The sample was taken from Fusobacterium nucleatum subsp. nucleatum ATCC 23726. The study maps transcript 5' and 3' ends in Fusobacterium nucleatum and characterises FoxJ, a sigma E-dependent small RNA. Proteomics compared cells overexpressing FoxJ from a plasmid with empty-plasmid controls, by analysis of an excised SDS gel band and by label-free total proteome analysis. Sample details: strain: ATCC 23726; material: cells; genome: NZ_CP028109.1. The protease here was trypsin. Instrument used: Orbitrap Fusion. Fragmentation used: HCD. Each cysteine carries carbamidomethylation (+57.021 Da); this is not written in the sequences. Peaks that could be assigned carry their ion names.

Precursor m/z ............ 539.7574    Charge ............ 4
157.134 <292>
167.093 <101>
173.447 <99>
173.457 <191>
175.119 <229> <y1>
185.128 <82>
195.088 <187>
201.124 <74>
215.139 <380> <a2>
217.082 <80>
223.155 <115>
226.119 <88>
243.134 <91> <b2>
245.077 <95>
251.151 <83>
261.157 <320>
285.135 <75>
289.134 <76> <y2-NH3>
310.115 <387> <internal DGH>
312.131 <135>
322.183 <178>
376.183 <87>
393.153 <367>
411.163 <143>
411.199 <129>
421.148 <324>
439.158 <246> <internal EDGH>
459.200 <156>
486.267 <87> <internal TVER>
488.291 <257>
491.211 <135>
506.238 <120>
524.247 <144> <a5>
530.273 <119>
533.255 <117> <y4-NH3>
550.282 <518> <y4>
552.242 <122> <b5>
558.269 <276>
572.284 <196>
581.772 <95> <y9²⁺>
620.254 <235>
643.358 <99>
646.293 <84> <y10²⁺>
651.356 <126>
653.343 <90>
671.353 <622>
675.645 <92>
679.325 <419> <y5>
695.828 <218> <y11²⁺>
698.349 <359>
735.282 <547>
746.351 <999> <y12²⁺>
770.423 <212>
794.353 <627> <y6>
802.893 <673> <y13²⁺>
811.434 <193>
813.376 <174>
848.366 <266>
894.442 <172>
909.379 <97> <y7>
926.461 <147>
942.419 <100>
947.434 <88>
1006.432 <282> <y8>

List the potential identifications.
1. LEDGHITVERPN[Deamidated]DEPFMR, probability 99%

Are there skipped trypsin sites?
Zero.

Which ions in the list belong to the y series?
y1, y4, y5, y6, y7, y8, y9, y10, y11, y12 and y13.